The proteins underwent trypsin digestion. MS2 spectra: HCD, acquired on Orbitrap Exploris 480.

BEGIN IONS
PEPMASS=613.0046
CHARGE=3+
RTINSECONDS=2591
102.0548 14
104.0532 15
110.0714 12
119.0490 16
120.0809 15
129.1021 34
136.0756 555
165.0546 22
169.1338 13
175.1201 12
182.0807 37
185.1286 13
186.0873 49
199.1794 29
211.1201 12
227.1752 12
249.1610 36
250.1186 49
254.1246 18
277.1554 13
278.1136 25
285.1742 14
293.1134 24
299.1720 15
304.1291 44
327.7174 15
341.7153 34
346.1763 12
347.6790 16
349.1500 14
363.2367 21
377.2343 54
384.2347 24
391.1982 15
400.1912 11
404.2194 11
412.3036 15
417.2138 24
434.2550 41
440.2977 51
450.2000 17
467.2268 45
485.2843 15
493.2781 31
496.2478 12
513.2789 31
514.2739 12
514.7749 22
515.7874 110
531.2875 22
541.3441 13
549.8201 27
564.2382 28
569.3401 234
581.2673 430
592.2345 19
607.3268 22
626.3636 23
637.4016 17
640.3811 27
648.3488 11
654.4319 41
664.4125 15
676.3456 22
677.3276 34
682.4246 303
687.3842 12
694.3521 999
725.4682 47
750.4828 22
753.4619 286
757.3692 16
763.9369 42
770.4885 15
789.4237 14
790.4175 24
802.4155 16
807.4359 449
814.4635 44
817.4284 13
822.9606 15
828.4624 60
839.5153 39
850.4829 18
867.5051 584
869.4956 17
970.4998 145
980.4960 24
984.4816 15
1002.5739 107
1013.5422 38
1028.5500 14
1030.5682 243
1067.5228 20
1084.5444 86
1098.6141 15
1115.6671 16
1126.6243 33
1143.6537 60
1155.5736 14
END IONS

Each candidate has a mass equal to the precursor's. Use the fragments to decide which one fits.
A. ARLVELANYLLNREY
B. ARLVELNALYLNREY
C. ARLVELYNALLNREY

Option A.

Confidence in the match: 99%
Peak identities: {"102.0548": "Imm-E", "136.0756": "Imm-Y", "182.0807": "y1", "185.1286": "internal-LA", "186.0873": "internal-AN", "199.1794": "internal-LL-CO", "211.1201": "b2-NH3", "227.1752": "internal-LL", "249.1610": "internal-YL-CO", "250.1186": "internal-NY-CO", "277.1554": "internal-YL", "278.1136": "internal-NY", "285.1742": "b5^2", "293.1134": "y2-H2O", "299.1720": "internal-LAN", "341.7153": "b6^2", "347.6790": "y5^2", "349.1500": "internal-ANY", "377.2343": "b7^2", "384.2347": "internal-LNR", "391.1982": "internal-NYL", "400.1912": "internal-NRE", "404.2194": "y6^2", "412.3036": "a4", "434.2550": "b8^2", "440.2977": "b4", "450.2000": "y3-NH3", "467.2268": "y3", "513.2789": "internal-LNRE", "515.7874": "b9^2", "541.3441": "a5", "564.2382": "y4-NH3", "569.3401": "b5", "581.2673": "y4", "607.3268": "precursor-NH3^3", "654.4319": "a6", "664.4125": "b6-H2O", "676.3456": "y5-H2O", "677.3276": "y5-NH3", "682.4246": "b6", "694.3521": "y5", "725.4682": "a7", "753.4619": "b7", "763.9369": "b13^2", "789.4237": "y6-H2O", "807.4359": "y6", "828.4624": "b14^2", "839.5153": "a8", "850.4829": "b8-NH3", "867.5051": "b8", "970.4998": "y7", "1002.5739": "a9", "1013.5422": "b9-NH3", "1030.5682": "b9", "1067.5228": "y8-NH3", "1084.5444": "y8", "1126.6243": "b10-NH3", "1143.6537": "b10", "1155.5736": "y9"}